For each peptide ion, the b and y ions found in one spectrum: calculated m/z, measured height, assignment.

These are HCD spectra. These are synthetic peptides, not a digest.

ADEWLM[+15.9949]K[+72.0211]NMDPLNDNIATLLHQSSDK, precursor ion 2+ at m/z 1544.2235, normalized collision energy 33
(147.113 69) y1, (187.071 165) b2, (316.114 332) b3, (436.204 400) y4, (502.193 470) b4,
(564.262 377) y5, (615.277 485) b5, (701.321 999) y6, (762.313 214) b6, (814.405 589) y7,
(927.489 350) y8, (962.429 147) b7, (1028.537 372) y9, (1099.574 440) y10, (1212.658 139) y11,
(1326.701 283) y12, (1441.728 122) y13, (1555.771 155) y14, (1765.908 816) y16, (1880.935 156) y17

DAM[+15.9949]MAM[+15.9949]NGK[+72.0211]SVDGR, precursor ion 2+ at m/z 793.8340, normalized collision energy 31
(175.119 170) y1, (187.071 203) b2, (232.140 818) y2, (334.107 999) b3, (347.167 656) y3,
(446.236 207) y4, (452.728 94) y8 2+, (465.147 41) b4, (533.268 424) y5, (536.184 96) b5,
(561.764 78) y10 2+, (700.802 63) y12 2+, (733.384 129) y6, (790.405 272) y7, (854.284 46) b8,
(904.448 257) y8, (1051.484 350) y9, (1122.521 413) y10, (1253.561 165) y11

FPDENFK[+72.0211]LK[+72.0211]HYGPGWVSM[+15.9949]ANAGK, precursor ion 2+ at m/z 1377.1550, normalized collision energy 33
(147.113 431) y1, (204.134 406) y2, (275.171 584) y3, (389.214 728) y4, (460.251 559) y5,
(603.241 963) b5, (694.319 651) y7, (1063.510 299) b8, (1133.541 361) y11, (1190.562 825) y12,
(1400.684 999) b10, (1490.685 559) y14, (1563.748 639) b11, (1620.769 364) b12

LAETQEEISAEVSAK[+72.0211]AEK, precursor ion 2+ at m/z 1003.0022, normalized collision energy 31
(147.113 230) y1, (185.128 187) b2, (276.155 89) y2, (314.171 311) b3, (347.193 376) y3,
(415.219 170) b4, (543.277 127) b5, (547.309 119) y4, (618.346 300) y5, (667.346 10) y12 2+,
(672.320 153) b6, (705.378 366) y6, (801.362 276) b7, (804.446 110) y7, (914.447 57) b8,
(933.489 109) y8, (1001.479 52) b9, (1004.526 748) y9, (1091.558 999) y10, (1201.558 48) b11,
(1204.642 166) y11, (1333.685 227) y12, (1462.727 151) y13, (1590.786 65) y14, (1658.812 26) b15,
(1691.833 27) y15

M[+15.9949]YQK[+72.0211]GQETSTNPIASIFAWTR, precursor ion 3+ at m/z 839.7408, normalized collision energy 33
(175.119 95) y1, (276.167 72) y2, (311.106 102) b2, (348.655 11) b5 2+, (412.684 34) b6 2+,
(439.165 181) b3, (462.246 86) y3, (477.205 77) b7 2+, (527.729 73) b8 2+, (533.283 145) y4,
(581.324 89) y10 2+, (639.281 215) b4, (680.352 445) y5, (696.302 55) b5, (727.317 29) b12 2+,
(793.436 172) y6, (824.361 134) b6, (880.468 546) y7, (951.505 999) y8, (953.403 143) b7,
(1054.451 85) b8, (1064.589 213) y9, (1141.483 26) b9, (1161.641 854) y10, (1242.531 15) b10,
(1275.684 105) y11, (1356.574 73) b11, (1376.732 38) y12, (1463.764 19) y13

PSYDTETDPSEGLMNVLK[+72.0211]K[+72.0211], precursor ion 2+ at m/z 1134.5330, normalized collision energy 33
(185.092 320) b2, (348.155 135) b3, (463.182 999) b4, (564.230 123) b5, (693.273 264) b6,
(794.320 116) b7, (909.347 761) b8, (1093.432 66) b10, (1474.746 59) y12

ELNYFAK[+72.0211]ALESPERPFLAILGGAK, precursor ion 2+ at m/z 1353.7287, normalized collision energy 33
(147.113 514) y1, (218.150 372) y2, (275.171 366) y3, (332.193 999) y4, (357.177 876) b3,
(445.277 855) y5, (1368.800 334) y13, (1455.832 308) y14, (1584.874 275) y15

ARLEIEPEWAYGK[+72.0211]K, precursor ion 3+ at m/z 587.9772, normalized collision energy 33
(147.113 163) y1, (284.160 99) y4 2+, (347.229 156) y2, (404.250 363) y3, (470.272 339) b4,
(525.766 99) y8 2+, (567.314 620) y4, (583.356 307) b5, (638.351 524) y5, (712.399 999) b6,
(809.452 47) b7, (824.430 393) y6, (938.494 637) b8, (953.473 113) y7, (1050.526 170) y8

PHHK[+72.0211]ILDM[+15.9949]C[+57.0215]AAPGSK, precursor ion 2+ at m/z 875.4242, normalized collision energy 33
(147.113 62) y1, (234.145 86) y2, (235.119 423) b2, (291.166 119) y3, (372.178 100) b3,
(388.219 999) y4, (459.256 145) y5, (530.293 72) y6, (572.294 156) b4, (685.378 96) b5,
(798.462 74) b6, (913.489 92) b7

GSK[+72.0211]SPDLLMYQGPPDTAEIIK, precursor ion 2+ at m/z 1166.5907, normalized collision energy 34
(147.113 211) y1, (260.197 141) y2, (345.177 131) b3, (432.209 150) b4, (502.324 124) y4,
(573.361 85) y5, (674.408 308) y6, (870.457 117) b8, (886.488 246) y8, (983.541 954) y9,
(1040.562 999) y10, (1168.621 192) y11, (1331.684 756) y12, (1462.725 485) y13, (1575.809 204) y14,
(1688.893 117) y15

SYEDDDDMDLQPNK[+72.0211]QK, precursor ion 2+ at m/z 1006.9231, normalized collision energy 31
(147.113 42) y1, (251.103 173) b2, (275.171 33) y2, (380.145 31) b3, (475.287 125) y3,
(495.172 34) b4, (589.330 51) y4, (610.199 22) b5, (686.383 999) y5, (725.226 33) b6,
(814.442 119) y6, (840.253 26) b7, (927.526 65) y7, (1042.553 155) y8, (1086.320 49) b9,
(1173.593 58) y9, (1199.405 4) b10, (1288.620 28) y10, (1327.463 6) b11, (1633.701 3) y13,
(1762.744 3) y14

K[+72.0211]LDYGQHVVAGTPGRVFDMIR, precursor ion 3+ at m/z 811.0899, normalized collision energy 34
(175.119 930) y1, (288.203 29) y2, (314.207 33) b2, (429.234 999) b3, (497.269 32) y8 2+,
(545.795 107) y9 2+, (592.298 332) b4, (681.339 18) y5, (748.381 25) b14 2+, (777.378 386) b6,
(949.500 36) b17 2+, (1013.505 86) b8, (1059.531 43) y19 2+, (1090.583 158) y9